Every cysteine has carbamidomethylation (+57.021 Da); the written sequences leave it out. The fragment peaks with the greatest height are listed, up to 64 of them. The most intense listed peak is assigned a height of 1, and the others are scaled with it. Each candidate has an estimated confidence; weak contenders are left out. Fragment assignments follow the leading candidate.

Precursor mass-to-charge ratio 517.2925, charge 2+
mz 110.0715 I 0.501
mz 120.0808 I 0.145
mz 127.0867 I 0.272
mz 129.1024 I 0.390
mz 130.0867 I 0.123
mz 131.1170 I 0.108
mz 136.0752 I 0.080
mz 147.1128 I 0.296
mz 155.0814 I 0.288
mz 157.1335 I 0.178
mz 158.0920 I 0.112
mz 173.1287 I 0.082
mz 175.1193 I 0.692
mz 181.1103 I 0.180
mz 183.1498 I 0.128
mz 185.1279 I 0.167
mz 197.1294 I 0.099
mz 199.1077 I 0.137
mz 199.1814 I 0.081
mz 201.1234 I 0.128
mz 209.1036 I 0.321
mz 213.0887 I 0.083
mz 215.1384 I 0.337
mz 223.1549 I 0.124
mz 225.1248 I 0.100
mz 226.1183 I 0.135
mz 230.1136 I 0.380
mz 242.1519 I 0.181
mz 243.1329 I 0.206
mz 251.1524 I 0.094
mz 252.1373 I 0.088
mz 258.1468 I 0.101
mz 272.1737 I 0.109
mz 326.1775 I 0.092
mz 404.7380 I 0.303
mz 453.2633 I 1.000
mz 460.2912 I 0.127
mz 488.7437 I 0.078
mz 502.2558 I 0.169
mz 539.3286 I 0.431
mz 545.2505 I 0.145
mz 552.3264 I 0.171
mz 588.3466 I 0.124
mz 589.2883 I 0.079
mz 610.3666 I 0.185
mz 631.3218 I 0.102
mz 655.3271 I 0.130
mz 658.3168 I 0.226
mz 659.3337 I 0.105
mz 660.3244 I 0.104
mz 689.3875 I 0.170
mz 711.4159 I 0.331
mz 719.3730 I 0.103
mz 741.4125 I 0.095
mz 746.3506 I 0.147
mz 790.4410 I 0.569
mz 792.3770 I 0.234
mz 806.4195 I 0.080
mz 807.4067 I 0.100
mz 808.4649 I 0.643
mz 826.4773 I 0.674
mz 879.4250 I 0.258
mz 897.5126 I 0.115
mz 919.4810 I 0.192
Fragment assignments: y1 = 175.1193 | y5 = 539.3286 | y6 = 610.3666 | y7 = 711.4159 | y8 = 808.4649 | y8(2+) = 404.7380 | y9(2+) = 453.2633 | b3 = 226.1183 | y1-NH3 = 158.0920 | y3-NH3 = 326.1775
Best hit: GAPPTAPVPAR
Certainty: 99%
Mods: none | Monoisotopic mass: 1032.5716 Da | Share of listed intensity explained: 29% | Backbone bonds with an ion: 6 of 10 | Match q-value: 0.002 | Protein: Plakophilin-3 (PKP3, Q08DQ0)

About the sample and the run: This one is from Bos taurus. The sample: strain: Holstein; material: rumen epithelium. Enzymatic digestion was performed using trypsin. For these measurements the instrument was Q Exactive HF and fragmentation was done by HCD.